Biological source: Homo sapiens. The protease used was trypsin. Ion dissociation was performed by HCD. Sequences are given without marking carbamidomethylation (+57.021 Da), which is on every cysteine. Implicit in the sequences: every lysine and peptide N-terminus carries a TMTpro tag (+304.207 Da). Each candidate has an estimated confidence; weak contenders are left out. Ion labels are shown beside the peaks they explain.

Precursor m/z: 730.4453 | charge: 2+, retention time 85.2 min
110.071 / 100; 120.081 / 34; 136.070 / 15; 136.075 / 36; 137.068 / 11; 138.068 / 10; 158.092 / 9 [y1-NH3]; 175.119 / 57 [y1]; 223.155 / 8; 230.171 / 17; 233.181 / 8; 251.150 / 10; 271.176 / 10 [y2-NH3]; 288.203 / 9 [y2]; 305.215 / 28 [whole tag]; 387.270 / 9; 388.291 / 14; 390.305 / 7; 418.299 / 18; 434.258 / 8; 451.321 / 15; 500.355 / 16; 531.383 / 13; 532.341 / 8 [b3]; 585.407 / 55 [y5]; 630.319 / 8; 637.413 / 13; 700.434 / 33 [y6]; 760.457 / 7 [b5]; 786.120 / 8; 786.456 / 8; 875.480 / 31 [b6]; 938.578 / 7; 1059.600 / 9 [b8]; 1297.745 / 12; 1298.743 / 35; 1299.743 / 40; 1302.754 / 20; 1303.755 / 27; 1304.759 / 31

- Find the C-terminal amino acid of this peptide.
  It is arginine (R).

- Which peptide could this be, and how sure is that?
  - GGLIDDIALIR | very strong

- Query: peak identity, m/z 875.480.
  The ion b6 gives the peak at m/z 875.480; it corresponds to the first 6 residues (GGLIDD), charge 1+.